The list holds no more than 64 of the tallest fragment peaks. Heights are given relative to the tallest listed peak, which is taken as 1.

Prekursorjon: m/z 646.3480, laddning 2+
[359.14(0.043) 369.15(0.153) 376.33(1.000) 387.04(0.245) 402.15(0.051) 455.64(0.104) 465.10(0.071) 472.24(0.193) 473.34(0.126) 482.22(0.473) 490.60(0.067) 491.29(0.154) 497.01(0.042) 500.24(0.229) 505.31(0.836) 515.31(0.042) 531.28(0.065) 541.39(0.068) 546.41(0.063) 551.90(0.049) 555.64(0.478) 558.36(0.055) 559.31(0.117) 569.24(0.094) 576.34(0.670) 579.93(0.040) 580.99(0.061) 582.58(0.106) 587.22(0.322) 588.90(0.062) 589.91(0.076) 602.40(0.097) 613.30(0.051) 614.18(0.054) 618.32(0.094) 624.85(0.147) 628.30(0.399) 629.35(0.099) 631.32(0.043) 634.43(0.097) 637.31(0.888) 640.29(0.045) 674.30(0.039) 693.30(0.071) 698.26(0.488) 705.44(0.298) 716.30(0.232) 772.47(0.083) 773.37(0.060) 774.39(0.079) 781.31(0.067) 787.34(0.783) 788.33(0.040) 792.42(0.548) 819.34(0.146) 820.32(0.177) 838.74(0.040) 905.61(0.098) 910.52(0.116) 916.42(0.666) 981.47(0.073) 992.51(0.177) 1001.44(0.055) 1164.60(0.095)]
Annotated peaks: [(376.33, "y1+ +K(+229.16)"), (505.31, "y2+ +E"), (576.34, "y3+ +A"), (705.44, "y4+ +E"), (792.42, "y5+ +S"), (905.61, "y6+ +L"), (992.51, "y7+ +S"), (546.41, "y8++ +V"), (589.91, "y9++ +S"), (387.04, "b4+"), (500.24, "b5+ +L"), (587.22, "b6+ +S"), (716.30, "b7+ +E"), (787.34, "b8+ +A"), (916.42, "b9+ +E"), (558.36, "y3-H2O+"), (774.39, "y5-H2O+"), (369.15, "b4-H2O+"), (482.22, "b5-H2O+"), (569.24, "b6-H2O+"), (698.26, "b7-H2O+"), (472.24, "a5+"), (559.31, "y3-NH3+ or a6+"), (637.31, "precursor-H2O++"), (788.33, "b8+ isotope")]
What it could be:
  (+42.01)-ASVSLSEAEK(+229.16) [firm]
Chemical formula: C52[13C]4H95N12[15N]O21
Cleavages seen: 9 of 9
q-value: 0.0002
Precursor neutral mass: 1290.681 Da

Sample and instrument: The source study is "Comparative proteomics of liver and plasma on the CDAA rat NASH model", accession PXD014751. Sample source (organism): Rattus norvegicus. Sample details: strain: Han Wistar (RjHan:WI); time: 12 weeks on diet; diet: CDAA and CSAA animals mixed in one TMT plex. The enzyme used for digestion was trypsin. The fragmentation method was CID, and the measurements were made on Orbitrap Fusion Lumos. Fragments were measured at unit resolution, so match them within 0.5 m/z.